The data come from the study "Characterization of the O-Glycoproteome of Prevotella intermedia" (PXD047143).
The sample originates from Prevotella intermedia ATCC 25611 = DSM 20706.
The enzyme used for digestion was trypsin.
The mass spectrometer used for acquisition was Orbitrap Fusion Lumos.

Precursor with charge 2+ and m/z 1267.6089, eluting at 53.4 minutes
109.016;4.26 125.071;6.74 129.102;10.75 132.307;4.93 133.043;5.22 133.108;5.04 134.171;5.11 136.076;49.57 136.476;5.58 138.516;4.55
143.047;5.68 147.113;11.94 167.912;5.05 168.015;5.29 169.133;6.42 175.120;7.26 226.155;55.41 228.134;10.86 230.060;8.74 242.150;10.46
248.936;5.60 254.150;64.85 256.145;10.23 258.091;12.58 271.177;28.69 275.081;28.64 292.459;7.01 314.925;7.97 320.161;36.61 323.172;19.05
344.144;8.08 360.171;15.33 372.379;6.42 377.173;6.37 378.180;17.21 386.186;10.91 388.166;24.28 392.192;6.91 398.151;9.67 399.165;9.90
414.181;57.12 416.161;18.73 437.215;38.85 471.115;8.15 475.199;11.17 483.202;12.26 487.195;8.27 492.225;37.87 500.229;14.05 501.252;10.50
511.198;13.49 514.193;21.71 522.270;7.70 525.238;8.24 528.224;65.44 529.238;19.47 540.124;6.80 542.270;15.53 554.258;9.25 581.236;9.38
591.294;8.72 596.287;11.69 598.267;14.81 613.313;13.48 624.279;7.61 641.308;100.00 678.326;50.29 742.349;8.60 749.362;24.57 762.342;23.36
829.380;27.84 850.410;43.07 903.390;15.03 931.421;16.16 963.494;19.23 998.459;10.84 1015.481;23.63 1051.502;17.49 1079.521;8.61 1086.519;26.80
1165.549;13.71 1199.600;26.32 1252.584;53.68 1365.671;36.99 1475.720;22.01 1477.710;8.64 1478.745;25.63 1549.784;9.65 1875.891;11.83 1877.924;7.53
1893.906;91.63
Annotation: 147.113 = y1; 378.180 = y3; 492.225 = y4; 591.294 = y5; 678.326 = y6; 749.362 = y7; 850.410 = y8; 963.494 = y9; 1165.549 = y11; 1252.584 = y12; 1365.671 = y13; 1478.745 = y14; 1549.784 = y15; 1893.906 = y18; 254.150 = b2; 414.181 = b3; 528.224 = b4; 641.308 = b5; 129.102 = y1-H2O; 360.171 = y3-H2O; 475.199 = y4-NH3; 1875.891 = y18-H2O; 511.198 = b4-NH3; 624.279 = b5-NH3; 226.155 = a2; 386.186 = a3; 500.229 = a4; 613.313 = a5; 228.134 = int. NI; 258.091 = int. PC(cam); 275.081 = int. C(cam)N; 388.166 = int. LC(cam)N; 416.161 = int. PC(cam)SA; 501.252 = int. LC(cam)NI; 133.043 = Imm-C(cam)
Peptide: (+26)-NLC(cam)NIPC(cam)SALLSSDITASVNC(cam)AK
Estimated probability: 0.90
Monoisotopic mass: 2533.1975 Da | Intensity explained: 58% | Cleavages seen: 17 of 22 | Organism: Gallus gallus | Neutral mass: 2533.203 Da